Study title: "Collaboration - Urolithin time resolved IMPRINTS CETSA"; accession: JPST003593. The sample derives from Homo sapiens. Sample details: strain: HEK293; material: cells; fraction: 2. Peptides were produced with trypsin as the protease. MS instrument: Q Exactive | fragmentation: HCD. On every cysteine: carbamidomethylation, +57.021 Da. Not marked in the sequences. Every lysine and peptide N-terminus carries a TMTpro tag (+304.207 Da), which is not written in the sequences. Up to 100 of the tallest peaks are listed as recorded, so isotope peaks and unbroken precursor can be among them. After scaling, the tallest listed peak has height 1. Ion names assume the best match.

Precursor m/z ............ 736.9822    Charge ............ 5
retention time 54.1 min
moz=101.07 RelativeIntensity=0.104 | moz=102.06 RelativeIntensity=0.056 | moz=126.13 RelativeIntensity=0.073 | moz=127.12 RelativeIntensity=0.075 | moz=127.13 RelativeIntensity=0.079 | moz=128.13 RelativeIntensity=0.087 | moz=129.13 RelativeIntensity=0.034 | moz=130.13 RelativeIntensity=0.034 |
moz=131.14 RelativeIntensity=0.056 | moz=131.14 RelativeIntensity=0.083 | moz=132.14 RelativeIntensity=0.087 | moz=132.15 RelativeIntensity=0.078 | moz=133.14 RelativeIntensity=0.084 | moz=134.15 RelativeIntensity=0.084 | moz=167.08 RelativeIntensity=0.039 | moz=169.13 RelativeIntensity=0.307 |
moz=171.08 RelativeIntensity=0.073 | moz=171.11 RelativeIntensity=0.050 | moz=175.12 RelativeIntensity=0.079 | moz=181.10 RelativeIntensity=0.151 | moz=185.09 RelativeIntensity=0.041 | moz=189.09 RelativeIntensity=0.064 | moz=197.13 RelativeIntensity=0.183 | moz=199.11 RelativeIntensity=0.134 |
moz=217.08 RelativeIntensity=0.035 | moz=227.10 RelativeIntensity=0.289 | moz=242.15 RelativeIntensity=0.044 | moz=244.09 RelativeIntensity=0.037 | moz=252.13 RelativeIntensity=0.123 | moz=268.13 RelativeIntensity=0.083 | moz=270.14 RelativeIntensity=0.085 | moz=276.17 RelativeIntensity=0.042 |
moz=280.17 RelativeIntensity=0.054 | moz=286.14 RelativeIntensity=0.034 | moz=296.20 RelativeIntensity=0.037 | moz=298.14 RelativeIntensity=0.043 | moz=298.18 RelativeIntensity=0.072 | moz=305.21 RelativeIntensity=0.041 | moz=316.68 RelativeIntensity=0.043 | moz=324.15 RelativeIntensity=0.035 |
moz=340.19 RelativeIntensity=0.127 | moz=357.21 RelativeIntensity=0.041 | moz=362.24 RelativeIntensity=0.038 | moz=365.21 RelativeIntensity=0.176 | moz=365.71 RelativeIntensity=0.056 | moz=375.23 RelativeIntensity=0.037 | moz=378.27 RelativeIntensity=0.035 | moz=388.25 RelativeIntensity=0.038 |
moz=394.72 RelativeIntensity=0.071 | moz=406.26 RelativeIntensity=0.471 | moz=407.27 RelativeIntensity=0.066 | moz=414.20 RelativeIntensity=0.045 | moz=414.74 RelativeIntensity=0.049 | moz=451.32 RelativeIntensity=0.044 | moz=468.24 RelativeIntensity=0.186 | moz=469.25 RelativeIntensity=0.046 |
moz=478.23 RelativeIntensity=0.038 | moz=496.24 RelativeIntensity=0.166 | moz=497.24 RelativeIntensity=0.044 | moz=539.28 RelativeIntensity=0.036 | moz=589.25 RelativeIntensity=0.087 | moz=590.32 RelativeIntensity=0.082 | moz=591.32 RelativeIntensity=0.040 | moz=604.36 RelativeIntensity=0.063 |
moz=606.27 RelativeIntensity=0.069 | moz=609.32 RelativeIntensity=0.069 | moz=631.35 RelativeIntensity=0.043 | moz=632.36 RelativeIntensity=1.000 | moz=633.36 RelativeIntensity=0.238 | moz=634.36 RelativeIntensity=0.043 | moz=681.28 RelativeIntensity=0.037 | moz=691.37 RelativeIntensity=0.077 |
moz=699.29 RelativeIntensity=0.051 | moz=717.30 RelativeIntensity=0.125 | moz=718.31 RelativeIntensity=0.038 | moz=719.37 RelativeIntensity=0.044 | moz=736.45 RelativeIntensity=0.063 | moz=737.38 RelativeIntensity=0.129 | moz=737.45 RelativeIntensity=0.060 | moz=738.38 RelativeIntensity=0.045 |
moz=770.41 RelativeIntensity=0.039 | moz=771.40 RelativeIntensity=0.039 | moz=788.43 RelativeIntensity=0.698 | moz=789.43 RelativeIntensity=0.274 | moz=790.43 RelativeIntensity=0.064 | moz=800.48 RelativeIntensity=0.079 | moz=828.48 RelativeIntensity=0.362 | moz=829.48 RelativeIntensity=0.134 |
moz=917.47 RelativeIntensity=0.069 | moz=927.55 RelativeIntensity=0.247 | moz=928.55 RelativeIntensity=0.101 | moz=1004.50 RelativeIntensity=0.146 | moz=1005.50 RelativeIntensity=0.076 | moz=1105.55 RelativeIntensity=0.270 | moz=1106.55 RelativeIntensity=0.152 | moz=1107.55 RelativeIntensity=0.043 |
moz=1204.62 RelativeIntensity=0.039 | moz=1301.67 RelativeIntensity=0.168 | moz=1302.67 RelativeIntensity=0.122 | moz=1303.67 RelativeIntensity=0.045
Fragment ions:
y1 175.12
y2 276.17
y3 375.23
y5 590.32
y6 691.37
y7 788.43
y7 2+ 394.72
y8 917.47
y9 1004.50
y10 1105.55
y11 1204.62
y12 1301.67
b1 406.26
b3 632.36
b5 828.48
b6 927.55
y7-H2O 770.41
y7-NH3 771.40
a1 378.27
a3 604.36
a5 800.48
internal-PS-H2O 167.08
internal-PV-CO 169.13
internal-ST-H2O 171.08
internal-PT-CO 171.11
internal-PT-H2O 181.10
internal-PS 185.09
internal-ST 189.09
internal-PV 197.13
internal-PT 199.11
internal-TD 217.08
internal-PE 227.10
internal-LQ 242.15
internal-DQ 244.09
internal-PTA-H2O 252.13
internal-PST-H2O 268.13
internal-PTA 270.14
internal-VPT-H2O 280.17
internal-PST 286.14
internal-PVV 296.20
internal-APE 298.14
internal-VPT 298.18
internal-PEP 324.15
internal-PEL 340.19
internal-QPST 414.20
internal-PELQ 468.24
internal-PTAPE 496.24
internal-PSTSTD 589.25
internal-PTAPEL 609.32
Q immonium 101.07
E immonium 102.06
tag ion 305.21
reporter 126.13
reporter 127.12
reporter 127.13
reporter 128.13
reporter 129.13
reporter 130.13
reporter 131.14
reporter 131.14
reporter 132.14
reporter 132.15
reporter 133.14
reporter 134.15
b1 iso1 407.27
internal-PELQ iso1 469.25
internal-PTAPE iso1 497.24
b3 iso1 633.36
b3 iso2 634.36
y7 iso1 789.43
y7 iso2 790.43
b5 iso1 829.48
b6 iso1 928.55
y9 iso1 1005.50
y10 iso1 1106.55
y10 iso2 1107.55
y12 iso1 1302.67
y12 iso2 1303.67
Proposed peptide: TPEPVVPTAPELQPSTSTDQPVTSEPTSQVTR (prob. 99%)
Modifications: only the fixed ones | Chemical formula: C152[13C]7H259N39[15N]2O58 | Precursor mass error: -0.2 ppm | Explained intensity: 88% | Bonds covered: 15 of 31 | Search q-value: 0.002 | Organism: Homo sapiens | Neutral mass: 3679.875 Da | Residues whose order the peaks leave open: P2-E3, P4-V5, P7-Q20, S28-Q29